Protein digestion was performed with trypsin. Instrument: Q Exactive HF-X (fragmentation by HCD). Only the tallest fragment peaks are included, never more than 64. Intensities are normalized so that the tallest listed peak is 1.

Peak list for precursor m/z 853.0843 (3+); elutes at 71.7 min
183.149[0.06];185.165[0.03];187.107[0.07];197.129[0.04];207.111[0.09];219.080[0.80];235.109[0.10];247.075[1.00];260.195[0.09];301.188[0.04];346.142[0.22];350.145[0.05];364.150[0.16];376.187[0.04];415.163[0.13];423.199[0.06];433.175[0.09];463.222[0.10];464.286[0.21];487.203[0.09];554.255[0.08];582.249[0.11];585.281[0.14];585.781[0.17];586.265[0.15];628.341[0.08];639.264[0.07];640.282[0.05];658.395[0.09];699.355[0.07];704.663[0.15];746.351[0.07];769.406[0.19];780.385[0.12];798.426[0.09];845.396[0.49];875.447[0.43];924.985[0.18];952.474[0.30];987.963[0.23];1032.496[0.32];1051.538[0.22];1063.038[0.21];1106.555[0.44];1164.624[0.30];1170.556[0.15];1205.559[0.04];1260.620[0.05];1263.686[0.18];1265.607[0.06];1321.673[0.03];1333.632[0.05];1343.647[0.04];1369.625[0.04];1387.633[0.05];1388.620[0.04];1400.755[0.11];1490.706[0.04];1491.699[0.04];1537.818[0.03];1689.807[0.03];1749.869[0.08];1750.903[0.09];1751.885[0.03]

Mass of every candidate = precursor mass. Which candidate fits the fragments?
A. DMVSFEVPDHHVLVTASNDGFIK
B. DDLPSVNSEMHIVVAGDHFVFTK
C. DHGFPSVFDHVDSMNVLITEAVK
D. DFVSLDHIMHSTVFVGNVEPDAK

The answer is A.

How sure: very high, 99%
Fragment matches: internal VS = 187.107, internal VP = 197.129, internal SF-CO = 207.111, a2 = 219.080, internal SF = 235.109, b2 = 247.075, y2 = 260.195, b3 = 346.142, internal PDH = 350.145, internal SFE = 364.150, internal FEV = 376.187, b4-H2O = 415.163, b4 = 433.175, y4 = 464.286, internal PDHH = 487.203, internal PDHHVL = 699.355, y14++ = 769.406, y7 = 780.385, y16++ = 875.447, y17++ = 924.985, y9 = 952.474, y10 = 1051.538, y19++ = 1063.038, y20++ = 1106.555, y11 = 1164.624, y12 = 1263.686, y13 = 1400.755, y14 = 1537.818, y16 = 1749.869